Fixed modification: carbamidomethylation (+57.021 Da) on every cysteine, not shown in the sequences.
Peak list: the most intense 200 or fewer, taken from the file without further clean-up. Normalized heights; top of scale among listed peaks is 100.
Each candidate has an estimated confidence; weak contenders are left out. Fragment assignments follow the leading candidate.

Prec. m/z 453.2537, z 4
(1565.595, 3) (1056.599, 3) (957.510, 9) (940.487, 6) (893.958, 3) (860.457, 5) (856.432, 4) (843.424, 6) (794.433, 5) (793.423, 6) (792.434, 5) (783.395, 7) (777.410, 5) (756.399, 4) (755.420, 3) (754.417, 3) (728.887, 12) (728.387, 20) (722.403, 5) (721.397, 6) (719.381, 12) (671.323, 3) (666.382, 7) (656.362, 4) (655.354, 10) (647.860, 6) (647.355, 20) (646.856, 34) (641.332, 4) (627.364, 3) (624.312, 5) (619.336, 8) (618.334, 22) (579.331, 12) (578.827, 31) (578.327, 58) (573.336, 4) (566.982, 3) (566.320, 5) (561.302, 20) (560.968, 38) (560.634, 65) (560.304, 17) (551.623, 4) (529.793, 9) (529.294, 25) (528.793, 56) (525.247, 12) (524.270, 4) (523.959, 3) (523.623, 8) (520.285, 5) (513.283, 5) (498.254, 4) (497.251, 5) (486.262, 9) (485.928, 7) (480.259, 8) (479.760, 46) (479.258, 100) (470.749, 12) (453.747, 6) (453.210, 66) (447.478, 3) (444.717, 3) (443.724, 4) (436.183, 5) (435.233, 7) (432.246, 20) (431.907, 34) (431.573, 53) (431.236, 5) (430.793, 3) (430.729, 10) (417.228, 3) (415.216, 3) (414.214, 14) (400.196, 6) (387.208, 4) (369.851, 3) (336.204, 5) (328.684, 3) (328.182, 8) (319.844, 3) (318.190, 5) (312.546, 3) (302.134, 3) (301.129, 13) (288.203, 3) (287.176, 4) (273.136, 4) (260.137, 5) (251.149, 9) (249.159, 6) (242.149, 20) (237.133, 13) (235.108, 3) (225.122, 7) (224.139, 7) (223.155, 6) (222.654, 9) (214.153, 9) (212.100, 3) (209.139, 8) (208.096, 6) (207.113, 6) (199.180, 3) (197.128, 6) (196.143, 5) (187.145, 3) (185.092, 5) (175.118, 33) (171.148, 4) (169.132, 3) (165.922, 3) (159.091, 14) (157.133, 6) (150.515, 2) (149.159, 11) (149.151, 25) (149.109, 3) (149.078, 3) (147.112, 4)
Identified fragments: y1 175.118, y3(2+) 222.654, y4(2+) 287.176, y7 860.457, y7(2+) 430.729, y8 957.510, y8(2+) 479.258, y8(3+) 319.844, y9(2+) 528.793, y10(2+) 578.327, y11(2+) 646.856, y11(3+) 431.573, y12(2+) 728.387, y12(3+) 485.928, y13(3+) 523.623, b2 242.149, b5 655.354, b5(2+) 328.182, b6 754.417, y6-18 755.420, y6-17 756.399, y7-17 843.424, y8-17 940.487, y8-17(2+) 470.749, y9-17(2+) 520.285, y12-18(2+) 719.381, b2-18 224.139, b2-17 225.122, a2 214.153, a5 627.364, int. VP-28 169.132, int. PS 185.092, int. VP 197.128, int. HV-28 209.139, int. HV 237.133, int. YH-28 273.136, int. YH 301.129, int. HVV 336.204, int. YHV 400.196, int. LYH 414.214, int. LYHV 513.283, int. YH 13C 302.134, b5(2+) 13C 328.684, int. LYH 13C 415.216, y11(3+) 13C 431.907, y11(3+) 13C2 432.246, y8(2+) 13C 479.760, y8(2+) 13C2 480.259, y12(3+) 13C 486.262, y13(3+) 13C 523.959, y9(2+) 13C 529.294, y9(2+) 13C2 529.793, y10(2+) 13C 578.827, y10(2+) 13C2 579.331, y11(2+) 13C 647.355, y11(2+) 13C2 647.860, b5 13C 656.362, y12(2+) 13C 728.887
Best candidate: LQLYHVVPSAEELRR
Estimated probability: 99%
Competing matches: -
Calculated monoisotopic mass: 1808.9897 Da; Precursor error: -2.2 ppm; Bonds covered: 10 of 14; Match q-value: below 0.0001; Source protein: Rho guanine nucleotide exchange factor 37 (ARHGEF37, A1IGU5); Neutral mass: 1808.986 Da

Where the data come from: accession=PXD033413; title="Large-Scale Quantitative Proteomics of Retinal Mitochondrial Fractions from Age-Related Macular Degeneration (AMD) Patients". Origin (species): Homo sapiens. The sample: material: retinal pigment epithelium, organelle-enriched fraction; clinical group: no AMD (Minnesota Grading System stage 1). Digestion was done with trypsin. Measured on Orbitrap Fusion Lumos.